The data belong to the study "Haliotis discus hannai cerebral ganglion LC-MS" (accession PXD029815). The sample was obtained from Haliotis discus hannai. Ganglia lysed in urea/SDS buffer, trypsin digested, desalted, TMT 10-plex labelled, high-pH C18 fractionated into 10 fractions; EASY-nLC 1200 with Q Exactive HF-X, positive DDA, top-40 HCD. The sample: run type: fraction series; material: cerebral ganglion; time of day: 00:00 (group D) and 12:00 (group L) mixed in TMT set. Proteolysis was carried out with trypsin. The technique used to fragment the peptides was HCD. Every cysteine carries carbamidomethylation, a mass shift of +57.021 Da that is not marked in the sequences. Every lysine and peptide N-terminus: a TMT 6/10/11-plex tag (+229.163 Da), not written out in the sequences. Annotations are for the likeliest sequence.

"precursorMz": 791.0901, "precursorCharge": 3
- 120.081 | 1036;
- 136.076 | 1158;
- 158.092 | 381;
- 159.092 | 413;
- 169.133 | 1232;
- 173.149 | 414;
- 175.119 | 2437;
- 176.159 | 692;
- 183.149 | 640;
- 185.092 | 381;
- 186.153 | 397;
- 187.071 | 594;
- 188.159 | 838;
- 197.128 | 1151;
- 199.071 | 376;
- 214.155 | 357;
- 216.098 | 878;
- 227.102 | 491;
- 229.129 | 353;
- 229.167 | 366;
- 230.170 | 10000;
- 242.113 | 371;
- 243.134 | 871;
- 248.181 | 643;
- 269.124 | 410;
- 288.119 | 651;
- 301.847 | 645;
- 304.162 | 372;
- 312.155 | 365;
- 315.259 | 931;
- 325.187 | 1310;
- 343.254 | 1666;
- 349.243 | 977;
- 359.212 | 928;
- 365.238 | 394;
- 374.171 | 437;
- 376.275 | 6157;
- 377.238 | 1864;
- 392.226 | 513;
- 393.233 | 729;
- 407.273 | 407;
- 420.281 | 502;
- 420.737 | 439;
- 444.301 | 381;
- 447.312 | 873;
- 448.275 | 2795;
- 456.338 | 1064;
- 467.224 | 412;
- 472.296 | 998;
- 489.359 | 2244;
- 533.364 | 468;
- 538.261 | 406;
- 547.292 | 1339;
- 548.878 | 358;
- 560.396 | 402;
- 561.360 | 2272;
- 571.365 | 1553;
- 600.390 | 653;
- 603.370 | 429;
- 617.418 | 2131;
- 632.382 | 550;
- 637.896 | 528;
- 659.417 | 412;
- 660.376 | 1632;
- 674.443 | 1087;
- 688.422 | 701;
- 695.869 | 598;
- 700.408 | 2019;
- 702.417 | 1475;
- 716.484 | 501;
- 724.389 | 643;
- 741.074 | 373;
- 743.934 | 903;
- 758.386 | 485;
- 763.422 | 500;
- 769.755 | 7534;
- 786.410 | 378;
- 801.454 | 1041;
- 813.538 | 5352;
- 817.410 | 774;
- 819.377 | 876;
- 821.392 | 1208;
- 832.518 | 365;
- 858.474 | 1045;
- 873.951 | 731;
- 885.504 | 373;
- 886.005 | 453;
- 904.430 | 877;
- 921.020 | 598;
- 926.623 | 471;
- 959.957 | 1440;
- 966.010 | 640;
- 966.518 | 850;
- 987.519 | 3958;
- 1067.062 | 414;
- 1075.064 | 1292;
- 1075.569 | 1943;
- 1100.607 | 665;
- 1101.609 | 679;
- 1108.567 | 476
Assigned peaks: y1 = 175.119; y2 = 304.162; y3 = 467.224; y4 = 538.261; y6 = 821.392; b1 = 377.238; b2 = 448.275; b3 = 561.360; b4 = 674.443; b8++ = 637.896; b9++ = 702.417; y1-NH3 = 158.092; y7-CH4SO = 904.430; a1 = 349.243; a2 = 420.281; a3 = 533.364; parent-CH4SO+++ = 769.755; immonium F = 120.081; immonium Y = 136.076; immonium W = 159.092; cleaved tag = 230.170
Peptide candidates:
1. FAILGGEKEM[Oxidation]PWAYER, almost certain
Monoisotopic mass: 2370.2448 Da
Matched intensity: 34%
Bond coverage: 11 of 15
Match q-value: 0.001
Protein: Hemocyanin type 1 (A0A7R6RYX0)
Residues: 3257-3272
Measured neutral mass: 2370.248 Da